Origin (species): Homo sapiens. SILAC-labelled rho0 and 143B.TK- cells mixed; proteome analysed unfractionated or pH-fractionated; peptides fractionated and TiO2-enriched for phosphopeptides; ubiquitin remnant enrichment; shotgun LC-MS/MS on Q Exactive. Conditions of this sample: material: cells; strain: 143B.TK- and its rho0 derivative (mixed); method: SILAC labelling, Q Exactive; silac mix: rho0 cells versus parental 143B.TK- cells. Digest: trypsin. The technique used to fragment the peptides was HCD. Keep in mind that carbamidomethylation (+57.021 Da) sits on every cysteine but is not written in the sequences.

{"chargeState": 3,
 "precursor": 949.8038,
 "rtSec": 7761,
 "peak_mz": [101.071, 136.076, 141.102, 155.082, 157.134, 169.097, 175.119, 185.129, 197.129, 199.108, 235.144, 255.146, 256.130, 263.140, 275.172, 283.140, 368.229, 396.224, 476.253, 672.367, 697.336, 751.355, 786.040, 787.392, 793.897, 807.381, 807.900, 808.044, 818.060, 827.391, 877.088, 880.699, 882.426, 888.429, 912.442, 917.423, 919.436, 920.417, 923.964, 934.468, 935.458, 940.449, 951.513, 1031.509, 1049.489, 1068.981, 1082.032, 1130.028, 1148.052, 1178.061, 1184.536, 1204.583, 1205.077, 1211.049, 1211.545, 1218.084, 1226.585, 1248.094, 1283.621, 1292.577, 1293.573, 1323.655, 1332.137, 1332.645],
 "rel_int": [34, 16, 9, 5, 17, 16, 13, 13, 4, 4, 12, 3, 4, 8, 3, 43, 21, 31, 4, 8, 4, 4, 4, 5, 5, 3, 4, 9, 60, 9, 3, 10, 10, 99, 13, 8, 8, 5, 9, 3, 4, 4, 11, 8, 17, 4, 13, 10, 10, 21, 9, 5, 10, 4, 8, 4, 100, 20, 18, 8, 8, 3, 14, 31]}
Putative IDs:
  LAPASNMTSQRPVSSTGIN[+0.9840]FDNPSVQK | 0.90
Mods: deamidation on N19
Chemical formula: C120H195N35O43S
Error: +0.9 ppm
Bond coverage: 12 of 26
From protein: Nuclear receptor coactivator 5 (NCOA5, Q9HCD5)
What each peak is: 888.429 (y(25)^3), 101.071 (imm Q), 1332.645 (y(25)^2 isotope), 1248.094 (y(23)^2), 1283.621 (y(24)^2), 157.134 (a(2)), 1049.489 (y(9)), 1332.137 (y(25)^2), 185.129 (b(2)), 1082.032 (y(20)^2), 1205.077 (y(22)^2 isotope), 923.964 (y(17)^2), 672.367 (y(6)), 917.423 (y(8)-17), 1031.509 (y(19)^2), 787.392 (y(7)), 1204.583 (y(22)^2), 275.172 (y(2)), 934.468 (y(8))